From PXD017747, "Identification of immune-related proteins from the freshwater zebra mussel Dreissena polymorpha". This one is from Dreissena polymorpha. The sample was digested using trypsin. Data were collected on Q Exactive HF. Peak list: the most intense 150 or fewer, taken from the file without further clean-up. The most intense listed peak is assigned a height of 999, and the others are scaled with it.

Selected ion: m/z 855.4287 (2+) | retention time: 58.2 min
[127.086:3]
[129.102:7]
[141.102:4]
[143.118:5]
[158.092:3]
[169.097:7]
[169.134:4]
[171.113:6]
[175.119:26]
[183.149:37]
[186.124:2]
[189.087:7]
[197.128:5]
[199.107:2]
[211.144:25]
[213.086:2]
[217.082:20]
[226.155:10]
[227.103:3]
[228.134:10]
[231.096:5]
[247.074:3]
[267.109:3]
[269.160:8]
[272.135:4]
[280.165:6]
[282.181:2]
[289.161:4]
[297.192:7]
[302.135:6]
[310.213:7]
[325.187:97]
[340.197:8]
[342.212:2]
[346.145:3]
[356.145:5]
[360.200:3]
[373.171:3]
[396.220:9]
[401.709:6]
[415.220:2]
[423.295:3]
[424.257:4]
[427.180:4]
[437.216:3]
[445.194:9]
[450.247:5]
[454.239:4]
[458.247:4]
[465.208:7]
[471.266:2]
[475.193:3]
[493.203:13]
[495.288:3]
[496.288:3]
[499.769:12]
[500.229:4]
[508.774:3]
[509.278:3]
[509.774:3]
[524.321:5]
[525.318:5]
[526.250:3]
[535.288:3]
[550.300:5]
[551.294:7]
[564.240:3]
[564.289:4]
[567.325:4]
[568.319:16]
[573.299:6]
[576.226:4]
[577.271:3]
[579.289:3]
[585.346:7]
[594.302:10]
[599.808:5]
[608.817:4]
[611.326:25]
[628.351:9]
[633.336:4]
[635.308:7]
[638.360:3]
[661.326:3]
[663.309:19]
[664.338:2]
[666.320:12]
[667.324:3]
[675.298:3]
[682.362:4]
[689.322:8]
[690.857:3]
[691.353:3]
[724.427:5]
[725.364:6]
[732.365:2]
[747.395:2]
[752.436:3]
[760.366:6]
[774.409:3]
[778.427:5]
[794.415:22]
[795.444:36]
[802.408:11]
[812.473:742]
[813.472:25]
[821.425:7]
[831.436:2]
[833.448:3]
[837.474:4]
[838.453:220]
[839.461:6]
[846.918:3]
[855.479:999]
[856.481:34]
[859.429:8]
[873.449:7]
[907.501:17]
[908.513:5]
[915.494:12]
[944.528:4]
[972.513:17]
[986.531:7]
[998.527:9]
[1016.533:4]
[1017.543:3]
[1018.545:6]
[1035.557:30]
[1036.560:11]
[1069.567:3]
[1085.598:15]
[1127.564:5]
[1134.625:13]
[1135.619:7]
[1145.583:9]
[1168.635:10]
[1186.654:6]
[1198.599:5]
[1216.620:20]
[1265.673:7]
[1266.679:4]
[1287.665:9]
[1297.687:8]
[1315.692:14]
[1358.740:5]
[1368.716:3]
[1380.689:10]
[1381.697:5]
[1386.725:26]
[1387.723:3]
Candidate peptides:
1) SEIDMVQIKSEFQR - highly likely
PTMs: none
Calculated monoisotopic mass: 1708.8454 Da
Explained intensity: 8%
Bonds covered: 11 of 13
From protein: Annexin (DPMN_055249, A0A9D4HQH4)
Residues: 277-290
Taxon: Dreissena polymorpha
Residues whose order the peaks leave open: S1-E2, F12-Q13
Annotation:
1035.557	y8
175.119	y1
794.415	y6
217.082	b2
907.501	y7
1134.625	y9
666.320	y5
1036.560	y8 13C
1380.689	y11
445.194	b4
189.087	a2
1265.673	y10
1135.619	y9 13C
1381.697	y11 13C
450.247	y3
633.336	y10^2
1266.679	y10 13C
427.180	b4-H2O
579.289	y4
691.353	y11^2 13C
158.092	y1-NH3
690.857	y11^2
675.298	b6
667.324	y5 13C
846.918	prec-NH3^2
509.774	y8-NH3^2
509.278	y8-H2O^2
747.395	y12^2